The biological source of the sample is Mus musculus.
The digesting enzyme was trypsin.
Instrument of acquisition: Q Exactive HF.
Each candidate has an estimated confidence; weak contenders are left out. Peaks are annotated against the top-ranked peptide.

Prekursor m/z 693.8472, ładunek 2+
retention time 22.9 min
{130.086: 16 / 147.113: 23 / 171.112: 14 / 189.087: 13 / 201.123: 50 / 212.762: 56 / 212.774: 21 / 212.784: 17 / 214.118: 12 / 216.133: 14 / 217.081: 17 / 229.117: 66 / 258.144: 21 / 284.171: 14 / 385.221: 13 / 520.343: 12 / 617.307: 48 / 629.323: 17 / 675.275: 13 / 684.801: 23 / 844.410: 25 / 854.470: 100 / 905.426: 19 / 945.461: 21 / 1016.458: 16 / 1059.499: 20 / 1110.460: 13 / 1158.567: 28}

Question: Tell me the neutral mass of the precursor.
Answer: It is 1385.680 Da, since (m/z − 1.00728) × 2 gives that value.

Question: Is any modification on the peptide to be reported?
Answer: No, none to report.

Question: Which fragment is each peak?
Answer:
ion	m/z
y1	147.113
y2	284.171
y3	385.221
y8	844.410
y9	945.461
y10	1059.499
y11	1158.567
b2	229.117
y1-NH3	130.086
a2	201.123

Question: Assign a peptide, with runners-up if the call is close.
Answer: VEVNTSSGEVTHK [very strong]

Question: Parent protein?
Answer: PH-interacting protein (Phip, Q8VDD9), residues 1645 to 1657.

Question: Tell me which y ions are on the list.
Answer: y1, y2, y3, y8, y9, y10 and y11.

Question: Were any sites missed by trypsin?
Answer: No.

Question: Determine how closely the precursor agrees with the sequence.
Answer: Compared with the calculated m/z (693.8466), the error amounts to +0.8 ppm.